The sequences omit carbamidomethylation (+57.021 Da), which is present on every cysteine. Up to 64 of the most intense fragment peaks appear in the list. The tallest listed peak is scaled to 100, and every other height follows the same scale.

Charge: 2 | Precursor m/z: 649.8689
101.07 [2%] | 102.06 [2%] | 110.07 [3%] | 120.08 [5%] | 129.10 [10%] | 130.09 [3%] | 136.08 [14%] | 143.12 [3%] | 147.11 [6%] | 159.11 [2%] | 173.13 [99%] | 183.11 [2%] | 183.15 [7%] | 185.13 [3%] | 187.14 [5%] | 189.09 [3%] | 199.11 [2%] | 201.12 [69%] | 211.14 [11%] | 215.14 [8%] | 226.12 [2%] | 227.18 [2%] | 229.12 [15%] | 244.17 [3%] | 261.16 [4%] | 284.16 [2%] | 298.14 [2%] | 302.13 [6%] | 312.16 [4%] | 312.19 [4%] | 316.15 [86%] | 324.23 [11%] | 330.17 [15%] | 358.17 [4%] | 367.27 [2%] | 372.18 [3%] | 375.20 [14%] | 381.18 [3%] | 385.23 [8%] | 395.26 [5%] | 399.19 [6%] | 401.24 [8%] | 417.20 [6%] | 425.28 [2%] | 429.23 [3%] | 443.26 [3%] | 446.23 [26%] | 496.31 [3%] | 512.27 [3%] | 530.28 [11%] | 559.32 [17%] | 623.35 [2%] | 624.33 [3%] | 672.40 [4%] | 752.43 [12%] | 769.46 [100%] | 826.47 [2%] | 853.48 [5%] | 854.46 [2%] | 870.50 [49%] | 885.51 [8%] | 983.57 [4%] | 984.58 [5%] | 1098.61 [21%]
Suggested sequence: SLDITPLLANNK
Estimated probability: 0.99
Theoretical neutral mass: 1297.7242 Da
Precursor mass error: -0.7 ppm
Share of listed intensity explained: 87%
Backbone bonds with an ion: 10 of 11
Source protein: Arrestin 3a, retinal (X-arrestin) isoform X1 (arr3a, A0AC58GJK7)
Residues: 339-350
Measured neutral mass: 1297.723 Da
Residues the ladder does not order: S1-L2
Fragment ions:
101.07 [2%] [n/a] | 102.06 [2%] [n/a] | 110.07 [3%] [n/a] | 120.08 [5%] [n/a] | 129.10 [10%] [y1-H2O] | 130.09 [3%] [y1-NH3] | 136.08 [14%] [n/a] | 143.12 [3%] [n/a] | 147.11 [6%] [y1] | 159.11 [2%] [n/a] | 173.13 [99%] [a2] | 183.11 [2%] [b2-H2O] | 183.15 [7%] [int. PL-CO] | 185.13 [3%] [int. LA] | 187.14 [5%] [int. IT-CO] | 189.09 [3%] [n/a] | 199.11 [2%] [int. TP] | 201.12 [69%] [b2] | 211.14 [11%] [int. PL] | 215.14 [8%] [int. IT] | 226.12 [2%] [n/a] | 227.18 [2%] [int. LL] | 229.12 [15%] [int. LD] | 244.17 [3%] [n/a] | 261.16 [4%] [y2] | 284.16 [2%] [n/a] | 298.14 [2%] [b3-H2O] | 302.13 [6%] [n/a] | 312.16 [4%] [int. DIT-H2O] | 312.19 [4%] [int. ITP] | 316.15 [86%] [b3] | 324.23 [11%] [int. PLL] | 330.17 [15%] [int. DIT] | 358.17 [4%] [y3-NH3] | 367.27 [2%] [n/a] | 372.18 [3%] [n/a] | 375.20 [14%] [y3] | 381.18 [3%] [n/a] | 385.23 [8%] [y7++] | 395.26 [5%] [int. PLLA] | 399.19 [6%] [n/a] | 401.24 [8%] [a4] | 417.20 [6%] [n/a] | 425.28 [2%] [n/a] | 429.23 [3%] [b4] | 443.26 [3%] [n/a] | 446.23 [26%] [y4] | 496.31 [3%] [n/a] | 512.27 [3%] [b5-H2O] | 530.28 [11%] [b5] | 559.32 [17%] [y5] | 623.35 [2%] [int. PLLANN] | 624.33 [3%] [n/a] | 672.40 [4%] [y6] | 752.43 [12%] [y7-NH3] | 769.46 [100%] [y7] | 826.47 [2%] [n/a] | 853.48 [5%] [y8-NH3] | 854.46 [2%] [n/a] | 870.50 [49%] [y8] | 885.51 [8%] [n/a] | 983.57 [4%] [n/a] | 984.58 [5%] [n/a] | 1098.61 [21%] [y10]

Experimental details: Sample organism: Danio rerio. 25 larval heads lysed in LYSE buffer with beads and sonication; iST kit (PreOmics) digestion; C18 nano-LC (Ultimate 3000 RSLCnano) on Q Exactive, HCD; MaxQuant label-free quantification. Sample conditions: material: larval heads. The peptides come from proteins digested with trypsin. The data come from Q Exactive. The software merged each recognised isotope cluster into one peak at charge 1.